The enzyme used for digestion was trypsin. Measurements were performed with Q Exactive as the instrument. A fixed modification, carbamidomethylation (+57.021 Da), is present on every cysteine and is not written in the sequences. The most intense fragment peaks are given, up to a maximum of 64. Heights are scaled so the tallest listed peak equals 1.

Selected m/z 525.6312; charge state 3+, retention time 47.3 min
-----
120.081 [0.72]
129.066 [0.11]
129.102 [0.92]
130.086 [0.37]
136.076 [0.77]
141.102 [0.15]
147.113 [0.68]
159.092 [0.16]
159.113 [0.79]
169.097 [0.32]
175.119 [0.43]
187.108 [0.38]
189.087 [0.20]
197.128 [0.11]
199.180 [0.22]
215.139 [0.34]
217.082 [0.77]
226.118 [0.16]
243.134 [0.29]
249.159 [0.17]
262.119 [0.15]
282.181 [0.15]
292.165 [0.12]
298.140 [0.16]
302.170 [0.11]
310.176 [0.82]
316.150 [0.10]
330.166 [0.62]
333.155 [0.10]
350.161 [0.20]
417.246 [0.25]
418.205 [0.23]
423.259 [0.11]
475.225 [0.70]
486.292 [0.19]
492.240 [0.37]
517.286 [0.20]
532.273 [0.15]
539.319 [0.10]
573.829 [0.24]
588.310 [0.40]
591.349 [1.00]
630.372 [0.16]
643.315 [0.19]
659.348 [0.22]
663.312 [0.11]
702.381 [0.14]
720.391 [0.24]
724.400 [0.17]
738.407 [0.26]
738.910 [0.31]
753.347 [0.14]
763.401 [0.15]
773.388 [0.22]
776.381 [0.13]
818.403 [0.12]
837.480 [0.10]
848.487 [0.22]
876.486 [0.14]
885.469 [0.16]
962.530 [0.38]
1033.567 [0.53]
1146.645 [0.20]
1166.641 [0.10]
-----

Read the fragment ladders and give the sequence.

From precursor m/z 525.6312 and charge 3+, the neutral mass comes to 1573.872 Da.

y series, C-terminal end first, starting from the mass of water plus a proton (19.018):
y1 147.113: +128.095 = K
y2 310.176: +163.063 = Y
y3 423.259: +113.083 = L/I
y5 591.349: +168.090 = maybe A + P; order not shown
y6 720.391: +129.042 = E
y7 848.487: +128.096 = K
y8 962.530: +114.043 = N
y9 1033.567: +71.037 = A
y10 1146.645: +113.078 = L/I
Whole peptide (MH+) minus the last y ion: 428.23 = a stretch that the mass alone does not identify

b series (read from the N-terminus; start 1.007, a proton):
b2 187.108: +186.101 = maybe S + V; order not shown
b3 316.150: +129.042 = E

Across the two ladders, b 316.150 to the complement of y 1146.645: 113.09 = L/I

That gives {186.101}ELLANKE{168.090}LYK; these steps do not settle the rest. Read L as L or I.

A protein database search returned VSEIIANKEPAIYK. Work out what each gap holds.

The gap of 186.101 is VS, calculated 186.100.
The gap of 168.090 is PA, calculated 168.090.
The whole peptide comes to 1573.872 Da, against 1573.872 measured.

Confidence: firm, 99%
Peak labels:
- y5, 591.349
- y1-H2O, 129.102
- y2, 310.176
- a2, 159.113
- int. SE, 217.082
- imm. Y, 136.076
- y1, 147.113
- int. SEI, 330.166
- y9, 1033.567
- b2, 187.108
- y8, 962.530
- y1-NH3, 130.086
- int. EI-CO, 215.139
- b2-H2O, 169.097
- y13++ 13C, 738.910
- int. EI, 243.134
- y13++, 738.407
- y10++, 573.829
- y6, 720.391
- y7, 848.487
- y10, 1146.645
- int. SE-CO, 189.087
- y9++, 517.286
- b3-H2O, 298.140
- y11++, 630.372
- int. PAI, 282.181
- y6-H2O, 702.381
- y2-H2O, 292.165
- y3, 423.259
- b3, 316.150
- b8-H2O, 837.480